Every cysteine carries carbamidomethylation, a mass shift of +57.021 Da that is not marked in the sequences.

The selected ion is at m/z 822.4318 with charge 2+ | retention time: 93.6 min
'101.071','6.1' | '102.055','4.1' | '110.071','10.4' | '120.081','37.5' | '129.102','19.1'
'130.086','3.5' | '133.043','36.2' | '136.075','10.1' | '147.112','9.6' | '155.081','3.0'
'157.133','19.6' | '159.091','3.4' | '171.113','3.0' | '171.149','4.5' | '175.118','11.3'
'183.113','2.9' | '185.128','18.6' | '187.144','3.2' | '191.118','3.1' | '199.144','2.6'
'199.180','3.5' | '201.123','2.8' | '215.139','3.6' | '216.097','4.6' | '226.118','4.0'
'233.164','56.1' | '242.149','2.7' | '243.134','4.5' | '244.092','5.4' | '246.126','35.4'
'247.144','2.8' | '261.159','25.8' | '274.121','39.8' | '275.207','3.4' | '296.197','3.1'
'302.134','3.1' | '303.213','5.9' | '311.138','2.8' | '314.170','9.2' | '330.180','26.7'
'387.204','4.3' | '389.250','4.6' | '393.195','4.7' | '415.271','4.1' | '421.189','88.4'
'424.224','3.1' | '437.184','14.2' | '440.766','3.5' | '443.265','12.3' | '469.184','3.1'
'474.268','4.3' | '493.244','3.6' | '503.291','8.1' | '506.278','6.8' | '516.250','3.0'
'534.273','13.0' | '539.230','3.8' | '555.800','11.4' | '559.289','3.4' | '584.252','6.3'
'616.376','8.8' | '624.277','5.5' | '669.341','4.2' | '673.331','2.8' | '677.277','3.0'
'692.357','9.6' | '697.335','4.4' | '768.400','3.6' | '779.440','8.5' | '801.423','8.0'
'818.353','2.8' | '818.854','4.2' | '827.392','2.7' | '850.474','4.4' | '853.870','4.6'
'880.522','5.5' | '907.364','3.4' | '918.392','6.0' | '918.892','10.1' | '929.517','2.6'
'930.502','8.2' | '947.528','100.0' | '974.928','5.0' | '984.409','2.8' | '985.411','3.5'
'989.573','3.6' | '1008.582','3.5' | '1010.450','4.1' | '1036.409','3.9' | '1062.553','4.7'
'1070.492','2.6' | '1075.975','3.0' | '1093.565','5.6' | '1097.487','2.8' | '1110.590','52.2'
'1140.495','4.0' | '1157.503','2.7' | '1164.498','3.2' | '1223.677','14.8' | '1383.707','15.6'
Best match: FICIYPAYLNNKK
Reliability: almost certain, 99%
Mods: only the fixed ones; Elemental formula: C78H118N18O19S; Precursor mass error: -3.1 ppm; Observed mass: 1642.849 Da; Residues whose order the peaks leave open: F1-I2
Fragment matches: 120.081 (F immonium), 129.102 (y_1-H2O), 130.086 (y_1-NH3), 133.043 (C(cam) immonium), 136.075 (Y immonium), 147.112 (y_1), 233.164 (a_2), 246.126 (int IC-CO), 261.159 (b_2), 274.121 (int IC), 275.207 (y_2), 387.204 (int ICI), 389.250 (y_3), 393.195 (a_3), 421.189 (b_3), 437.184 (int CIY), 474.268 (y_8++), 503.291 (y_4), 506.278 (a_4), 534.273 (b_4), 555.800 (y_9++), 559.289 (int PAYLN), 616.376 (y_5), 669.341 (a_5), 673.331 (int PAYLNN), 692.357 (y_11++), 697.335 (b_5), 779.440 (y_6), 850.474 (y_7), 930.502 (y_8-NH3), 947.528 (y_8), 1093.565 (y_9-NH3), 1110.590 (y_9), 1223.677 (y_10), 1383.707 (y_11)

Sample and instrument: Sample organism: Homo sapiens. The sample: method: strong cation exchange fractionation; extract: strong cation exchange peptide fraction; fraction: SCX fraction X. Peptides were generated by digestion with trypsin. Spectra were acquired by HCD fragmentation.